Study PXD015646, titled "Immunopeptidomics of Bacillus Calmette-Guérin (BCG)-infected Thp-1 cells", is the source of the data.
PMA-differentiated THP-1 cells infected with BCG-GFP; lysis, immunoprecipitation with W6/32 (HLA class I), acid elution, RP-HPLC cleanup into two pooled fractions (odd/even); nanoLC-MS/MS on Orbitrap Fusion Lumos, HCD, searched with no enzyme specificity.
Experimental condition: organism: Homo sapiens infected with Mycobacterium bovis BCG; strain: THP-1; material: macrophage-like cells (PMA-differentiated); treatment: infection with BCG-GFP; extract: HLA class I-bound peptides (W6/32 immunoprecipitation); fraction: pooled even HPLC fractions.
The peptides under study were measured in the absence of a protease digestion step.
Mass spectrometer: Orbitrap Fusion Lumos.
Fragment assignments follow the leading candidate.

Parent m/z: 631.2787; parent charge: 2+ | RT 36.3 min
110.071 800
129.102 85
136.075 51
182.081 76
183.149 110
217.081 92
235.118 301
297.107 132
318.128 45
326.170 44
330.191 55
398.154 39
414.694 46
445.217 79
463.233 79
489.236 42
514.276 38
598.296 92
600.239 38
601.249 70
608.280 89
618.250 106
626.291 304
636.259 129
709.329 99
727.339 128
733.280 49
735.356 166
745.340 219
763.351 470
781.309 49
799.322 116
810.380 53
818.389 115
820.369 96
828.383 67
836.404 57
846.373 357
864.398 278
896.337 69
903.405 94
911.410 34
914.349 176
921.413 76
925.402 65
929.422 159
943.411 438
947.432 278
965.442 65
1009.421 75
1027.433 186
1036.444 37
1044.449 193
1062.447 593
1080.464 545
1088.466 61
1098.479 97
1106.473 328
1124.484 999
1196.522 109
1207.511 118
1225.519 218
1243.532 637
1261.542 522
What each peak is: 110.07 -> immonium H; 136.08 -> immonium Y; 182.08 -> y1+; 217.08 -> internal TD; 235.12 -> b2+; 297.11 -> y2+; 318.13 -> internal TTD; 326.17 -> internal PID; 330.19 -> b3-H2O+; 398.15 -> y3+; 445.22 -> b4-H2O+; 463.23 -> b4+; 489.24 -> internal PIDY; 598.30 -> a5+; 608.28 -> b5-H2O+; 618.25 -> y5-H2O+; 626.29 -> b5+; 636.26 -> y5+; 727.34 -> internal PIDYHT; 735.36 -> a6+; 745.34 -> b6-H2O+; 763.35 -> b6+; 781.31 -> y6-H2O+; 799.32 -> y6+; 836.40 -> a7+; 864.40 -> b7+; 896.34 -> y7-H2O+; 914.35 -> y7+; 947.43 -> b8-H2O+; 965.44 -> b8+; 1009.42 -> y8-H2O+; 1027.43 -> y8+; 1080.46 -> b9+; 1106.47 -> y9-H2O+; 1124.48 -> y9+; 1261.54 -> prec+
Best hit: HPIDYHTTDY - 0.99
Elemental formula: C57H76N14O19; Calculated mass: 1260.5411 Da; Cleavages seen: 9 of 9; Protein: Synaptic vesicle membrane protein VAT-1 homolog (VAT1, Q99536); Precursor neutral mass: 1260.543 Da; Stretches of unproven order: none